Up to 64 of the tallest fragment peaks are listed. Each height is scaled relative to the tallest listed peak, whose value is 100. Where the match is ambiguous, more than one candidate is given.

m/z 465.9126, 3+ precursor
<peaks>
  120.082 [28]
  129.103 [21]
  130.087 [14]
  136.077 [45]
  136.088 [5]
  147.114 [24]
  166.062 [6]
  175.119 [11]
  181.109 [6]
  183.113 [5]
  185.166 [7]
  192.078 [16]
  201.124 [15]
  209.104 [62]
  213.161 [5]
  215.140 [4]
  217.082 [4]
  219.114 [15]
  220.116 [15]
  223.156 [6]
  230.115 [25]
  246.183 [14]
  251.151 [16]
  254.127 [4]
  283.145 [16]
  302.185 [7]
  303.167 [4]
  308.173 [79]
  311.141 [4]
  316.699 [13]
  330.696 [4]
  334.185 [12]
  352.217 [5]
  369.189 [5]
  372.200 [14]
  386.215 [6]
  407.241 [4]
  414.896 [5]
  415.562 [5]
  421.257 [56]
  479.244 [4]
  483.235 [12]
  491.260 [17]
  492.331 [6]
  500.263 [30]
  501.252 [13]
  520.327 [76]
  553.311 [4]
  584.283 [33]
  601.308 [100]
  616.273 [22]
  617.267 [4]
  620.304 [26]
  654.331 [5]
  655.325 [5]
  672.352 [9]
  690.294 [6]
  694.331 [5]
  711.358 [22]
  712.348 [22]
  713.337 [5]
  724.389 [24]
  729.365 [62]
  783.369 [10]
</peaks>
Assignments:
230.115 → y2 +PN
386.215 → y3 +R
500.263 → y4 +N
601.308 → y5 +T
672.352 → y6 +A
729.365 → y7 +G
209.104 → b2 +AH
308.173 → b3 +V
421.257 → b4 +I
520.327 → b5 +V
334.185 → b6 2+ +M[Oxidation]
724.389 → b7 +G
369.189 → y3-NH3
483.235 → y4-NH3
584.283 → y5-NH3
654.331 → y6-H2O
655.325 → y6-NH3
711.358 → y7-H2O
712.348 → y7-NH3
181.109 → a2
492.331 → a5
185.166 → VI-CO internal
213.161 → VI internal
372.200 → TNR internal
First choice: AHVIVM[Oxidation]GATNRPN (99%)
Calculated monoisotopic mass: 1394.7089 Da; Error: +5.1 ppm; Bonds covered: 10 of 12; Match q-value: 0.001; Termini: one end was not made by the enzyme; Residues whose order the peaks leave open: A1-H2, P12-N13

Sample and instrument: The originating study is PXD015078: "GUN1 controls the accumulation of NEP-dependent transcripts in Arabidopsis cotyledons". Biological source: Arabidopsis thaliana. The enzyme used for digestion was trypsin. Measurements were performed with Q Exactive as the instrument.